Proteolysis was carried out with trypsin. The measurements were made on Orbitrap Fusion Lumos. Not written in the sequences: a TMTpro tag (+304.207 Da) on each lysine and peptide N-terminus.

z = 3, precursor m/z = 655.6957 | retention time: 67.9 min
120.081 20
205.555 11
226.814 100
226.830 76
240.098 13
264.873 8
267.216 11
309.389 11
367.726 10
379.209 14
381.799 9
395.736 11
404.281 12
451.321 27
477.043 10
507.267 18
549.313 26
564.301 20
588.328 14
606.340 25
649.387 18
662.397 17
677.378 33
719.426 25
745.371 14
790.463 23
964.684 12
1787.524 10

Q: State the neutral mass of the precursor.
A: By the relation M = (m/z − 1.00728) × 3, M is 1964.065 Da.

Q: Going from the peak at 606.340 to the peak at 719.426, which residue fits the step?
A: The residue mass of leucine or isoleucine (L/I) is 113.084, which matches the gap of 113.086.

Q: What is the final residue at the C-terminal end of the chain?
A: That is arginine (R).

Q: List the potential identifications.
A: VN[Deamidated]SLAQQEQLGFVAR
Probability: 0.95

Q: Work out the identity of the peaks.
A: {"549.31": "y5", "662.40": "y6", "395.74": "y7 2+", "404.28": "b1", "606.34": "b3", "719.43": "b4", "790.46": "b5", "588.33": "b3-H2O", "120.08": "imm(F)"}

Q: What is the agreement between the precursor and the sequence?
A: Theory gives m/z 655.6957; the error is then 0.0 ppm.

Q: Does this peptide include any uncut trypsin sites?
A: No missed sites.